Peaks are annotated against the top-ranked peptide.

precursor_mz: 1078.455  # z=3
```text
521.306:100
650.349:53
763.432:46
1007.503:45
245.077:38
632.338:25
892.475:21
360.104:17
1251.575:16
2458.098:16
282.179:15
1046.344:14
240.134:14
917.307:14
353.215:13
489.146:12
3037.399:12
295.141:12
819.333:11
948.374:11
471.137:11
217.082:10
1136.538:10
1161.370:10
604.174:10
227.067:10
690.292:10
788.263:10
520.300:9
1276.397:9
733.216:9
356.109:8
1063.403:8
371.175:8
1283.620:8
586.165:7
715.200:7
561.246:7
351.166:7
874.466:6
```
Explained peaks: 1251.575: y20++
Top hit: YY[Phospho]PMPEEPFC[Carbamidomethyl]T[Phospho]ELNAEEQALKEKEK
Confidence: 35%
Competing matches: Y[Phospho]YPMPEEPFC[Carbamidomethyl]T[Phospho]ELNAEEQALKEKEK 15%; Y[Phospho]Y[Phospho]PMPEEPFC[Carbamidomethyl]TELNAEEQALKEKEK 10%
Too few site-determining ions to place the modification firmly.

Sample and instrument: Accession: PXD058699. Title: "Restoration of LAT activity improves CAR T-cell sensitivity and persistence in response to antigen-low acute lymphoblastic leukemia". Sample from Homo sapiens. Protease for the digest: trypsin. MS/MS acquired on Q Exactive HF-X. Processing: isotope clusters collapsed and converted to charge 1; other peaks left as measured.